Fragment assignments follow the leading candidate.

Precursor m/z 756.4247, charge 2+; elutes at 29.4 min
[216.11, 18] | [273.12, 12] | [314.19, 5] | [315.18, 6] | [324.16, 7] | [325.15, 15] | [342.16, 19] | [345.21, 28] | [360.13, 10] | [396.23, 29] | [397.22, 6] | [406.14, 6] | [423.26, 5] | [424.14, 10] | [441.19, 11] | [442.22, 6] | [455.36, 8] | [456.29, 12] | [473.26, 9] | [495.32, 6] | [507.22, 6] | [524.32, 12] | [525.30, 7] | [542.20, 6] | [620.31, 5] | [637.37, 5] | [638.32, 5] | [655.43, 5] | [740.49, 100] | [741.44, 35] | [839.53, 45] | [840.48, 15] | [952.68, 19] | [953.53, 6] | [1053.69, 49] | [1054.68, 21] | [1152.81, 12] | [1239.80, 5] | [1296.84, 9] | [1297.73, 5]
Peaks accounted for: 740.49 (y(7)), 1053.69 (y(10)), 839.53 (y(8)), 741.44 (y(7) iso1), 345.21 (y(3)), 1054.68 (y(10) iso1), 952.68 (y(9)), 342.16 (b(4)-H2O), 216.11 (b(2)), 840.48 (y(8) iso1), 1152.81 (y(11)), 456.29 (y(4)-NH3), 273.12 (b(3)), 441.19 (b(5)-H2O), 360.13 (b(4)), 1296.84 (y(13)), 473.26 (y(4)), 455.36 (y(4)-H2O), 542.20 (b(6)-H2O), 953.53 (y(9) iso1), 1239.80 (y(12)), 655.43 (b(7)-H2O), 1297.73 (y(13) iso1), 620.31 (y(12)++)
ID: TNGSVTIVPGIQPTK - confident
Modifications: none | Calculated mass: 1510.8355 Da | Mass error: -0.4 ppm | Matched intensity: 77% | Bonds covered: 9 of 14 | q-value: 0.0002 | Precursor neutral mass: 1510.835 Da | Residues the ladder does not order: T1-N2, P9-I11, P13-K15

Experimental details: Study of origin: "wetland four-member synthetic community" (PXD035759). Experimental condition: organism: Ruminiclostridium cellulolyticum + Desulfovibrio vulgaris + Methanospirillum hungatei + Methanosaeta concilii; strain: H10 + Hildenborough + JF-1 + GP6; material: cells (quad-culture cell pellet); medium: modified VM medium with 10 g/L cellulose. Enzyme used for proteolysis: trypsin. These are HCD spectra acquired on LTQ Orbitrap Elite. Fragment tolerance: 0.5 m/z.